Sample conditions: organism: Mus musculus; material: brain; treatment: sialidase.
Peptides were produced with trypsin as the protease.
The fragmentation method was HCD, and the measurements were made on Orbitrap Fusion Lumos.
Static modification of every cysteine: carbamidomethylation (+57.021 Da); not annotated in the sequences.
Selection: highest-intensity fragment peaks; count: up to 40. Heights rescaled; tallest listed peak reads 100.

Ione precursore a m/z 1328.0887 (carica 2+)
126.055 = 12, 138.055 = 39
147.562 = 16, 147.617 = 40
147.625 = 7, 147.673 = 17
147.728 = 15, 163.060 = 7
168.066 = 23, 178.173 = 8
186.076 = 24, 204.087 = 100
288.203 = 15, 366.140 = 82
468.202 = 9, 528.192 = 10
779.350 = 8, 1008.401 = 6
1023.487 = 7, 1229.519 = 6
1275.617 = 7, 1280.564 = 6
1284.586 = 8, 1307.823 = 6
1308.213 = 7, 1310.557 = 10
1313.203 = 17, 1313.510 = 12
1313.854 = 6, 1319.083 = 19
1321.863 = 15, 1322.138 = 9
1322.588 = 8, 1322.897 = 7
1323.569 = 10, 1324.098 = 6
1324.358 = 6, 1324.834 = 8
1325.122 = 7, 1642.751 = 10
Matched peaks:
288.203: y2
468.202: b4
779.350: b7
1319.083: prec-18^2
Assignment: HACVPVDFEEVHVSSN[+0.9840]ADEEDIR (prob. 25%)